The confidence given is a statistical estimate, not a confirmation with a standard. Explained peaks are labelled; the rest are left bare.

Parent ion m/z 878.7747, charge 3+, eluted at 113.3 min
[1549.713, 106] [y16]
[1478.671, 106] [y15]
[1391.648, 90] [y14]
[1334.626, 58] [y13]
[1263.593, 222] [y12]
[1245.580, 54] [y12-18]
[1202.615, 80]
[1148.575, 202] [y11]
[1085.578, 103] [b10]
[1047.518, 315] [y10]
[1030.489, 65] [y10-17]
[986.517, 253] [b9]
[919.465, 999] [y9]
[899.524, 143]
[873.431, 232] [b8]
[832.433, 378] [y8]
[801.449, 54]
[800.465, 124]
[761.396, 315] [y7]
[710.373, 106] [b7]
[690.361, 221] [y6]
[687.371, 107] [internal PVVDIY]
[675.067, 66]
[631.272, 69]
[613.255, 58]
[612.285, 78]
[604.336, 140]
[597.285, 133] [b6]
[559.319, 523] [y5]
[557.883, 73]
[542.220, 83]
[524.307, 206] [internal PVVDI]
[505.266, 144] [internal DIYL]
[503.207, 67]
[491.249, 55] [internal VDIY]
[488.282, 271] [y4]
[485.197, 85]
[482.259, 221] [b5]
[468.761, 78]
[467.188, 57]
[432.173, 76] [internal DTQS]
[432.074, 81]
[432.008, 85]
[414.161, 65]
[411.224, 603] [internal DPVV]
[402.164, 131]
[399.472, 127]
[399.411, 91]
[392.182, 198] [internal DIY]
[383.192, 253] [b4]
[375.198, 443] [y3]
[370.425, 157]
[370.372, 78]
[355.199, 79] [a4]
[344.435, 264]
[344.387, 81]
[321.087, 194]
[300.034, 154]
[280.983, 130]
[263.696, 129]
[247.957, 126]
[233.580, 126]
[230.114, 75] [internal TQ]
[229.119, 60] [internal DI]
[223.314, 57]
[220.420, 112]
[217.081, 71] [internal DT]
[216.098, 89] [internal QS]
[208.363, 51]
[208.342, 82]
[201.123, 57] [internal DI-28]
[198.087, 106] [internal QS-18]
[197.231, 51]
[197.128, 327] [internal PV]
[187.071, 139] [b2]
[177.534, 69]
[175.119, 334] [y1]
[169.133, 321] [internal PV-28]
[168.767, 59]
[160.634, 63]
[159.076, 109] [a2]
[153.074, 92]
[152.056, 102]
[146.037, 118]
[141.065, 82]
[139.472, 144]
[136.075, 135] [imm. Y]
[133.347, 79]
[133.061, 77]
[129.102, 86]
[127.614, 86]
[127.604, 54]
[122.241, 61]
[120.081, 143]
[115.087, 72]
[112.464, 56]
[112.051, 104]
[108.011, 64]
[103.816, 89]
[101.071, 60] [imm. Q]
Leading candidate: ADPVVDIYLVASGADTQSAAMALAER (confidence 0.99)
Molecular formula: C113H184N30O40S
Theoretical neutral mass: 2633.3007 Da
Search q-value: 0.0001
Observed mass: 2633.302 Da

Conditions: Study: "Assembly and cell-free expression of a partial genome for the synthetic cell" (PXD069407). Conditions of this sample: material: cell-free expression reaction (PURE system); time: 16 h at 37 °C; extract: tryptic digest. Proteolysis: trypsin. The experiment used Q Exactive as its mass spectrometer.